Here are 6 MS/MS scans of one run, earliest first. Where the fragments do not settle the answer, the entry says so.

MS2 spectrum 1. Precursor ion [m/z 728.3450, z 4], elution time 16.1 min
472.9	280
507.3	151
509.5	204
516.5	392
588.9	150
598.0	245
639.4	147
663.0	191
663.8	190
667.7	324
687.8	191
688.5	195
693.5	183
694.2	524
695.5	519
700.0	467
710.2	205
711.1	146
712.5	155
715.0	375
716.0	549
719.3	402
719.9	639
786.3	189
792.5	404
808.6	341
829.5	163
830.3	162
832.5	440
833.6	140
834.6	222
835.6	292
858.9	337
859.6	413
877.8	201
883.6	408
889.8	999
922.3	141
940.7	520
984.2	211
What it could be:
1. DEYERHNSYTC(cam)EATHK(cam)TSTSPIVK [low, 40%]
2. DEYERHNSYTC(cam)EATH(cam)KTSTSPIVK [very low, 20%]
Precursor neutral mass: 2909.351 Da
Interpreted peaks (best match): 832.5 y(8), 509.5 y(9)++, 808.6 y(14)++, 858.9 y(15)++, 940.7 y(16)++, 984.2 y(17)++, 693.5 b(5), 472.9 b(7)++, 516.5 b(8)++, 598.0 b(9)++, 922.3 b(23)+++, 833.6 y(8) isotope

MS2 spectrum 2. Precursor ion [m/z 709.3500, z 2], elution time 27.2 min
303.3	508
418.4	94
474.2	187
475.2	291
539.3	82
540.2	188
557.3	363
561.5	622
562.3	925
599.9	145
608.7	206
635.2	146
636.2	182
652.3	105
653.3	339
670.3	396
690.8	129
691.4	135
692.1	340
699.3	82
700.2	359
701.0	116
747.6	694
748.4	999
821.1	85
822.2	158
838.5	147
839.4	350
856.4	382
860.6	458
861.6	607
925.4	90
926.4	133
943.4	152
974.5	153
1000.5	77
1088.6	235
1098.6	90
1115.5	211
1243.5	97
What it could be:
1. SNQNLLWSGN(deam)QR [high, 98%]
Mass error: +7.7 ppm
Intensity explained: 65%
Backbone bonds with an ion: 9 of 11
Precursor neutral mass: 1416.685 Da
Interpreted peaks: 303.3 y(2), 418.4 y(3), 475.2 y(4), 562.3 y(5), 748.4 y(6), 861.6 y(7), 974.5 y(8), 1088.6 y(9), 557.3 b(5), 670.3 b(6), 856.4 b(7), 943.4 b(8), 1000.5 b(9), 1115.5 b(10), 1243.5 b(11), 599.9 y(10)-H2O++, 539.3 b(5)-H2O, 540.2 b(5)-NH3, 652.3 b(6)-H2O, 653.3 b(6)-NH3, 838.5 b(7)-H2O, 925.4 b(8)-H2O, 926.4 b(8)-NH3, 1098.6 b(10)-NH3, 700.2 p-H2O++

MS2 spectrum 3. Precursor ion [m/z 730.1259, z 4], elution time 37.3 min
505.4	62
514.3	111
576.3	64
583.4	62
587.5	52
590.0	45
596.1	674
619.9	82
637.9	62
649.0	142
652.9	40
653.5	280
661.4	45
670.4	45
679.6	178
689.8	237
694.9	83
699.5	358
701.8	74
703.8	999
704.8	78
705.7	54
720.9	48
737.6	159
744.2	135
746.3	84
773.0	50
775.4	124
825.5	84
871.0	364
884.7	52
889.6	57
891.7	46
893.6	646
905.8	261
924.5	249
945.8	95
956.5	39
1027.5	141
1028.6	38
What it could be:
1. TTPPSVYPLAPGSAAQTNSM(cam)VTLGC(cam)LVK [very low, 35%]
Precursor neutral mass: 2916.474 Da
Interpreted peaks: 576.3 y(5), 889.6 y(8), 945.8 y(18)++, 583.4 b(6), 746.3 b(7), 956.5 b(9), 1027.5 b(10), 514.3 b(10)++, 670.4 b(14)++, 661.4 b(14)-H2O++, 825.5 y(15)++ or b(8)-H2O, 1028.6 b(10) isotope

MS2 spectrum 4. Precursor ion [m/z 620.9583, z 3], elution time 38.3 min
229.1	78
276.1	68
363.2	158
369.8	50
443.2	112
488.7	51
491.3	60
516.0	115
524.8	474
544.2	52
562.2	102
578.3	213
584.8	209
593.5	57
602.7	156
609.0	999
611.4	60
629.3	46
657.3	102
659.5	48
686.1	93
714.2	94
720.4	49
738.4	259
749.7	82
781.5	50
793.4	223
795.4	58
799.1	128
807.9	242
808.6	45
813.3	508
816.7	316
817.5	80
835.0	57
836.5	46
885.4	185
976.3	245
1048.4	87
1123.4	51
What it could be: unassigned
Precursor neutral mass: 1859.853 Da

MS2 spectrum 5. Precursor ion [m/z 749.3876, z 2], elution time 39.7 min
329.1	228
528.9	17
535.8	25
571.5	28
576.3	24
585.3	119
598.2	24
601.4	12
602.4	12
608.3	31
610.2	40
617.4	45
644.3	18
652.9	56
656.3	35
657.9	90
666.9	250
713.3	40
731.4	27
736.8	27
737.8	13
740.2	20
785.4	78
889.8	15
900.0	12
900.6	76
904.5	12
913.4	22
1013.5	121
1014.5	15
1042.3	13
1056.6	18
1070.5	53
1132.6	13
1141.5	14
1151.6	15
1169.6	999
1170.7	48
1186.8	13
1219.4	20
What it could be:
1. ISRVEAEDLGVYF [high, 99%]
Mass error: +6.4 ppm
Intensity explained: 82%
Backbone bonds with an ion: 8 of 12
Precursor neutral mass: 1496.761 Da
Interpreted peaks: 329.1 y(2), 598.2 y(5), 713.3 y(6), 913.4 y(8), 585.3 b(5), 656.3 b(6), 785.4 b(7), 900.6 b(8), 1013.5 b(9), 1070.5 b(10), 535.8 b(10)++, 1169.6 b(11), 666.9 b(12)++, 1151.6 b(11)-H2O, 657.9 b(12)-H2O++, 1014.5 b(9) isotope, 1170.7 b(11) isotope

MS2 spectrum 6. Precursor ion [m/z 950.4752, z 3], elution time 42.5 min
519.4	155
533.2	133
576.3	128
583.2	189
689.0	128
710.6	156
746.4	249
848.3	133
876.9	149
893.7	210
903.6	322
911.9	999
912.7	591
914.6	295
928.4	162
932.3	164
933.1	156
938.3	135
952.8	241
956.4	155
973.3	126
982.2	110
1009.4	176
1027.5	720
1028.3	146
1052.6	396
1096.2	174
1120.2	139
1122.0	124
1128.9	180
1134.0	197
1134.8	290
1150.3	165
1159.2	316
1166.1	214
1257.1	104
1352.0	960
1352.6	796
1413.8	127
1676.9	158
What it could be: no peptide assigned
Precursor neutral mass: 2848.404 Da

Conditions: Digestion enzyme: trypsin. Acquisition instrument: LTQ Orbitrap. Low-resolution MS/MS; allow 0.5 m/z on fragment masses.